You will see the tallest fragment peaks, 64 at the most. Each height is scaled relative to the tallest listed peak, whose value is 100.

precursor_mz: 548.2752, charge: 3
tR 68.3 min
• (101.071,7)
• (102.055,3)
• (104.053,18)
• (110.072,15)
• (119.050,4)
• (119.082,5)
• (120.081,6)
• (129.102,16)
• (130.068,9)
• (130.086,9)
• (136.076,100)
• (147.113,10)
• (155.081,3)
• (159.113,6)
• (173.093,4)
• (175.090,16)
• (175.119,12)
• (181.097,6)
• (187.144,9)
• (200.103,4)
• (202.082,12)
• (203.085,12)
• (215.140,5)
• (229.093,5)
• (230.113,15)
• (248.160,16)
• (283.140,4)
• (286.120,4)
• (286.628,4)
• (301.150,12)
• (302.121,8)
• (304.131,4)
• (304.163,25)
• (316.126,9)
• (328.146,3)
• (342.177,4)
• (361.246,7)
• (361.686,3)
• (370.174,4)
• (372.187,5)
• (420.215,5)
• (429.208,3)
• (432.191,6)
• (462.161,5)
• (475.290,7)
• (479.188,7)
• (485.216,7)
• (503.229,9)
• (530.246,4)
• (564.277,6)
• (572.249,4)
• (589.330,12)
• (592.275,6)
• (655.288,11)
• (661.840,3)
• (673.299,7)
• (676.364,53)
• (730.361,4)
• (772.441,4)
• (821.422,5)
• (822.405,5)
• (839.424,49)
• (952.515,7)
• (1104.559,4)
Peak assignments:
  147.113 y1+
  248.160 y2+
  361.246 y3+
  475.290 y4+
  589.330 y5+
  676.364 y6+
  839.424 y7+
  420.215 y7++
  952.515 y8+
  203.085 b2+
  304.131 b3+
  432.191 b4+
  503.229 b5+
  129.102 y1-H2O+
  130.086 y1-NH3+
  821.422 y7-H2O+
  822.405 y7-NH3+
  661.840 y12-NH3++
  286.120 b3-H2O+
  485.216 b5-H2O+
  572.249 b6-H2O+
  673.299 b7-H2O+
  175.090 a2+
  155.081 int(AT-H2O)
  173.093 int(AT)
  187.144 int(TL-CO)
  200.103 int(QA)
  202.082 int(SN)
  215.140 int(TL)
  229.093 int(NN)
  230.113 int(TQ)
  283.140 int(ATQ-H2O)
  301.150 int(ATQ)
  316.126 int(SNN)
  342.177 int(NNI)
  372.187 int(ATQA)
  429.208 int(SNNI)
  479.188 int(YSNN)
  101.071 immonium Q
  104.053 immonium M
  136.076 immonium Y
Matches:
1. MATQASTLYSNNITK (prob. 0.99)
Mods: none
Intensity explained: 76%
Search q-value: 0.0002
Protein match: NAD(P) transhydrogenase, mitochondrial (Nnt, Q61941)
Neutral mass: 1641.804 Da

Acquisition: Sample source (organism): Mus musculus. Label-free quantitative proteomics of integral membrane fractions from brain and other organs of adult wild-type mice, used to compare the abundance of calcium transport systems (PMCA, NCX, SERCA) across tissues. There is one run per tissue. The sample: genotype: wild type; material: kidney; extract: integral membrane fraction (carbonate-extracted); time: adult. The proteins underwent trypsin digestion.